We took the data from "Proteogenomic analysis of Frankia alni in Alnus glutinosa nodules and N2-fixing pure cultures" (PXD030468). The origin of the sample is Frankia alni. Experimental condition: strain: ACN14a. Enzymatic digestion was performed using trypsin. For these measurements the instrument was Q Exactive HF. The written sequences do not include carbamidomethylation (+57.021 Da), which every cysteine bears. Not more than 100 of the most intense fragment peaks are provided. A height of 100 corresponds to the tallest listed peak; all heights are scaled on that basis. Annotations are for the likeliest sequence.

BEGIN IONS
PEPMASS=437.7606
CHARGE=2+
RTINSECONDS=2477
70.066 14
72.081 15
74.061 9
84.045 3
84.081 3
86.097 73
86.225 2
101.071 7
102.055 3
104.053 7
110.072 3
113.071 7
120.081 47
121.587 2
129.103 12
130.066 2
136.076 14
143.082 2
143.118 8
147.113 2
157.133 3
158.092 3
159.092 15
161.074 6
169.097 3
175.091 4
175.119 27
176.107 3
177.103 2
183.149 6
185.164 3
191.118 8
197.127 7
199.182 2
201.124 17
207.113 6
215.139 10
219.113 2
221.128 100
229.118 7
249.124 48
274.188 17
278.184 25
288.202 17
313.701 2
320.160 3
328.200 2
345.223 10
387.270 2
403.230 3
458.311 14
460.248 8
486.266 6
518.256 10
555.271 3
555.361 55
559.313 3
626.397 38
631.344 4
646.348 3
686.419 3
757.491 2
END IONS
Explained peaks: y1+ 175.12, y2+ 288.20, y3+ 345.22, y4+ 458.31, y5+ 555.36, y5++ 278.18, y6+ 626.40, y6++ 313.70, b2+ 249.12, b3+ 320.16, y1-NH3+ 158.09, y3-NH3+ 328.20, a1+ 74.06, a2+ 221.13, AP internal 169.10, FA-CO internal 191.12, FA internal 219.11, immonium P 70.07, immonium L/I 86.10, immonium F 120.08
Best match: TFAPIGIR, firm, 99%
Bond coverage: 6 of 7
Protein: Polyketide cyclase (FRAAL0496, Q0RTD0)
Location: 119-126
Precursor neutral mass: 873.507 Da
Order not shown by the fragments: T1-F2